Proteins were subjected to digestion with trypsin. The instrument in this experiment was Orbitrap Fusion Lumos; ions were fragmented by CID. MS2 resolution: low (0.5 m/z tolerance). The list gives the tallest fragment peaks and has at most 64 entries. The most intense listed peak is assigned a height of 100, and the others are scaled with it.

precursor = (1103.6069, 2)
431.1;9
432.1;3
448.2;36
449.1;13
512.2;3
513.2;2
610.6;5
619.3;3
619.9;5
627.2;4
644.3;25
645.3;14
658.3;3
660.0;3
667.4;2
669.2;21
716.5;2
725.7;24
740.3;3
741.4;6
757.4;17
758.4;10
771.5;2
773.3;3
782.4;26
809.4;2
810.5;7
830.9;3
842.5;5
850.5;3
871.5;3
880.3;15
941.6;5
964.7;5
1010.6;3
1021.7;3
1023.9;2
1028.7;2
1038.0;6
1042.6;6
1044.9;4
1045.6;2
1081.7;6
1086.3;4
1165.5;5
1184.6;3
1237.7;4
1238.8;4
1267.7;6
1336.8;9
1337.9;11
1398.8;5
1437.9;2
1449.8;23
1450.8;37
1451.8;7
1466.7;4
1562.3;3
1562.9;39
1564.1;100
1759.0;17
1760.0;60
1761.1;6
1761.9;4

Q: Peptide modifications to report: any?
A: Yes, this peptide has a TMT 6/10/11-plex tag on the N-terminus.

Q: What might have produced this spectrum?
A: [TMT6plex]-HIADLAGNSEVILPVPAFN (near certain, 99%)

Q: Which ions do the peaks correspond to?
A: 448.2 y4, 644.3 y6, 757.4 y7, 850.5 b6, 1237.7 b10, 1336.8 b11, 669.2 b11++, 1449.8 b12, 725.7 b12++, 1562.9 b13, 1759.0 b15, 627.2 y6-NH3, 740.3 y7-NH3, 1081.7 y10-NH3, 449.1 y4 iso1, 645.3 y6 iso1, 758.4 y7 iso1, 1238.8 b10 iso1

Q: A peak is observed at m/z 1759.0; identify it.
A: That peak, m/z 1759.0, is b15: the first 15 residues (HIADLAGNSEVILPV), charge 1+.